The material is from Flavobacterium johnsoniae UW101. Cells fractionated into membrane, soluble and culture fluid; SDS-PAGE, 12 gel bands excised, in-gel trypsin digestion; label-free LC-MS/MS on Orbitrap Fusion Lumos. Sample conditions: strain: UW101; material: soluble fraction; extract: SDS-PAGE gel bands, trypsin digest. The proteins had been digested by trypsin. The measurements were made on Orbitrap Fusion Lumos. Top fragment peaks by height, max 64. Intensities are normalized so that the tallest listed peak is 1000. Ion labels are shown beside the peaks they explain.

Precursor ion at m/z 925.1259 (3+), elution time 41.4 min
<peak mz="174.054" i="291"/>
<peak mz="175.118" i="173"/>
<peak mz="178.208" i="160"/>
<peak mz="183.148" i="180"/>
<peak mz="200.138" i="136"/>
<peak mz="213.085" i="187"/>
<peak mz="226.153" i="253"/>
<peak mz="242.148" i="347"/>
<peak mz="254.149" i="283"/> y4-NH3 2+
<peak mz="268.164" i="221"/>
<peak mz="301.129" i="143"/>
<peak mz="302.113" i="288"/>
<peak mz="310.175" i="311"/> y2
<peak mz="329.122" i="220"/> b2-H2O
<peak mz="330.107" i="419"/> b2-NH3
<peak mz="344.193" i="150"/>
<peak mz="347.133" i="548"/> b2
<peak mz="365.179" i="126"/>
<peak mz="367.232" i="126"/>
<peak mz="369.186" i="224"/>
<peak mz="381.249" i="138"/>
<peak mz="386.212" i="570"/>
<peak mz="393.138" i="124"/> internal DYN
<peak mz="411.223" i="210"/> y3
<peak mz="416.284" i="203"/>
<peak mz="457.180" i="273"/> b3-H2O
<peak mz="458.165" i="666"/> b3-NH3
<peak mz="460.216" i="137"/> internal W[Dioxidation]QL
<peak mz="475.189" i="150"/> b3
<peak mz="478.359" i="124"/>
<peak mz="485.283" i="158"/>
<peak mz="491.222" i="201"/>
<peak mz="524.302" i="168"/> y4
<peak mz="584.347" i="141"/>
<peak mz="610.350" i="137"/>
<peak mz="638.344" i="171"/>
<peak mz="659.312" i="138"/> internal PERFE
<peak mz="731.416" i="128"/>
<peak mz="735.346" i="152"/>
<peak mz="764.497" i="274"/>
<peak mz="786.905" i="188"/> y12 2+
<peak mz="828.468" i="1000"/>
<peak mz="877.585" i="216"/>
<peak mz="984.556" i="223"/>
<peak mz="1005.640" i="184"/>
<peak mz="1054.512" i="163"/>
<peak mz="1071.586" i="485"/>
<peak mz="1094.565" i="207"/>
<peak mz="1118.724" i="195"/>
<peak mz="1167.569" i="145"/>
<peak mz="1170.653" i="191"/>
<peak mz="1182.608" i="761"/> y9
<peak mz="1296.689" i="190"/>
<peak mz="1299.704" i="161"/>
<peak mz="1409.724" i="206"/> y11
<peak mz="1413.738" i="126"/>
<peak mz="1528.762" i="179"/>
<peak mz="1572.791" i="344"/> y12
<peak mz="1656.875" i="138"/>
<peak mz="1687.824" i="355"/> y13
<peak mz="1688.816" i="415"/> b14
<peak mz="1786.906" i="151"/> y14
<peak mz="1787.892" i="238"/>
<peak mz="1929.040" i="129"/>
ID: QW[Dioxidation]QLGTIQVDYNLPERFELTYK
ID confidence: good
Modifications: dioxidation on W2 | Chemical formula: C127H189N31O39 | Mass error: -7.2 ppm | Matched intensity: 39% | Protein: Threonine--tRNA ligase (thrS, A5FP01) | Position in protein: 482-503 | Order taken from the database: Q1-W2, L4-Q8, N12-L13, E15-E18, Y21-K22